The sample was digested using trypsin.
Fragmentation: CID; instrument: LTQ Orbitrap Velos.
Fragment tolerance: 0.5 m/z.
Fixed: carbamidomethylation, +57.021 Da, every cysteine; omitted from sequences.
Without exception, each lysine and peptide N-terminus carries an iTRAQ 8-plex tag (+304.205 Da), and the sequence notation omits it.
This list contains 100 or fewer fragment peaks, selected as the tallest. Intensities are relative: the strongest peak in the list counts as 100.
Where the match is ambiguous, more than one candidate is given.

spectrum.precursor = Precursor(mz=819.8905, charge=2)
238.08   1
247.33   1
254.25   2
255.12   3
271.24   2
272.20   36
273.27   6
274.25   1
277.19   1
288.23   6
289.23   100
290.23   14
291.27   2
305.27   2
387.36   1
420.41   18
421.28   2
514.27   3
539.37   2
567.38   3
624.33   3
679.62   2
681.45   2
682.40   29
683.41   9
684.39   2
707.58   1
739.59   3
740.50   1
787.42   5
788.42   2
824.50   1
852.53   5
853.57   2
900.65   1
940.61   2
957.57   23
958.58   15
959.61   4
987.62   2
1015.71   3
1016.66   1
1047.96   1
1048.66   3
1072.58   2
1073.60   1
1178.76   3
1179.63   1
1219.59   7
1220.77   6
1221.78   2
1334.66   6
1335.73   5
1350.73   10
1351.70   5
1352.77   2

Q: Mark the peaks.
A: 289.23 -> y2, 624.33 -> y5, 787.42 -> y6, 957.57 -> y8, 1072.58 -> y9, 1219.59 -> y10, 420.41 -> b1, 567.38 -> b2, 682.40 -> b3, 739.59 -> b4, 852.53 -> b5, 1015.71 -> b6, 1178.76 -> b7, 1350.73 -> b9, 272.20 -> y2-NH3, 421.28 -> b1 isotope, 683.41 -> b3 isotope, 740.50 -> b4 isotope, 788.42 -> y6 isotope, 853.57 -> b5 isotope, 958.58 -> y8 isotope, 1016.66 -> b6 isotope, 1073.60 -> y9 isotope, 1179.63 -> b7 isotope, 1220.77 -> y10 isotope, 1351.70 -> b9 isotope

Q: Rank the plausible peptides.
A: DFDGIYYGDNR
Match confidence: 99%

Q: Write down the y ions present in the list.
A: y2, y5, y6, y8, y9 and y10.

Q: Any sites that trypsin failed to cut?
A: Missed cleavages: none.

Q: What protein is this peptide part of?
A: Similar to human chromosome 6 open reading frame 132 (C9h6orf132, A0A8I6A9H1, Rattus norvegicus), residues 47 to 57 (not unique: other genes encoding it, 1).

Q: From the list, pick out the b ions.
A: b1, b2, b3, b4, b5, b6, b7 and b9.